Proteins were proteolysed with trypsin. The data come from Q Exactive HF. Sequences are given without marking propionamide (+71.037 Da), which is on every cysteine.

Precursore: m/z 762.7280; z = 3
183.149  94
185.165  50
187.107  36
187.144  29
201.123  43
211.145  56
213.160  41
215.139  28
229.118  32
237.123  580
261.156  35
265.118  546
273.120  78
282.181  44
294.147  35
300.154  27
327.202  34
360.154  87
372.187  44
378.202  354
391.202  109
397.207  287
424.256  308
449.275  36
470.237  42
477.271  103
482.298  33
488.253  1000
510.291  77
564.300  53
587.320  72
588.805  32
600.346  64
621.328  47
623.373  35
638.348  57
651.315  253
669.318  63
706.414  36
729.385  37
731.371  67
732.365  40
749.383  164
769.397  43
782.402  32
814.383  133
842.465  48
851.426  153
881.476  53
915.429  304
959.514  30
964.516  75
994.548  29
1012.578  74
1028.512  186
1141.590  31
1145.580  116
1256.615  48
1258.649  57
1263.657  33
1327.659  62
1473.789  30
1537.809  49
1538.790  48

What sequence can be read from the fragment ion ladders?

The uncharged mass of the precursor at m/z 762.7280 (3+) is 2285.162 Da.

Stepping through the y ions from the C-terminus, beginning from water plus a proton (19.018):
y2 294.147: +275.129 = a gap that may be F + Q, or K + M(+15.99) (this step gives no order)
y3 391.202: +97.055 = P
y4 488.253: +97.051 = P
y5 651.315: +163.062 = Y
y6 814.383: +163.068 = Y
y7 915.429: +101.046 = T
y8 1028.512: +113.083 = L/I
y9 1141.590: +113.078 = L/I
y10 1256.615: +115.025 = D
y11 1327.659: +71.044 = A
y13 1537.809: +210.150 = a gap that may be L/I + P (this step gives no order)
Delta (MH+ - last y): 748.36 = an unassigned stretch

Stepping through the b ions from the N-terminus, beginning from a proton (1.007):
b2 265.118: +264.111 = a gap that may be T + Y (this step gives no order)
b3 378.202: +113.084 = L/I
b4 477.271: +99.069 = V
b5 564.300: +87.029 = S
b6 621.328: +57.028 = G
b7 749.383: +128.055 = Q
b9 959.514: +210.131 = a gap that may be L/I + P (this step gives no order)
b? 1145.580: +186.066 = a gap that may be W, or A + D, or E + G (this step gives no order)
b? 1258.649: +113.069 = L/I

That gives {264.111}LVSGQ{210.131}ADLLTYYPP{275.129}; these steps do not settle the rest. Any L could be I.

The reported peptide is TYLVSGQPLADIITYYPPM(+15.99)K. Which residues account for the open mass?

264.111 Da is TY, whose residues add up to 264.111.
210.131 Da is PL, whose residues add up to 210.137.
275.129 Da is M(+15.99)K, whose residues add up to 275.130.
Calculated mass 2285.165 Da; observed 2285.162 Da.

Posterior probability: 0.99
Labelled peaks: [(183.149, "internal-PL-CO"), (185.165, "internal-LV-CO"), (187.107, "internal-VS"), (187.144, "internal-IT-CO"), (201.123, "internal-DI-CO"), (211.145, "internal-PL"), (213.160, "internal-LV"), (215.139, "internal-IT"), (229.118, "internal-DI"), (237.123, "a2+"), (265.118, "b2+"), (273.120, "internal-SGQ"), (282.181, "internal-PLA"), (294.147, "y2+"), (300.154, "internal-LAD"), (327.202, "y3-CH4SO+"), (372.187, "internal-VSGQ"), (378.202, "b3+"), (391.202, "y3+"), (397.207, "internal-PLAD"), (424.256, "y4-CH4SO+"), (449.275, "a4+"), (477.271, "b4+"), (488.253, "y4+"), (510.291, "internal-PLADI"), (564.300, "b5+"), (587.320, "y5-CH4SO+"), (621.328, "b6+"), (623.373, "internal-PLADII"), (651.315, "y5+"), (731.371, "b7-H2O+"), (732.365, "b7-NH3+"), (749.383, "b7+"), (769.397, "y13++"), (814.383, "y6+"), (851.426, "y7-CH4SO+"), (915.429, "y7+"), (959.514, "b9+"), (964.516, "y8-CH4SO+"), (1028.512, "y8+"), (1141.590, "y9+"), (1145.580, "b11+"), (1256.615, "y10+"), (1258.649, "b12+"), (1263.657, "y11-CH4SO+"), (1327.659, "y11+"), (1473.789, "y13-CH4SO+"), (1537.809, "y13+")]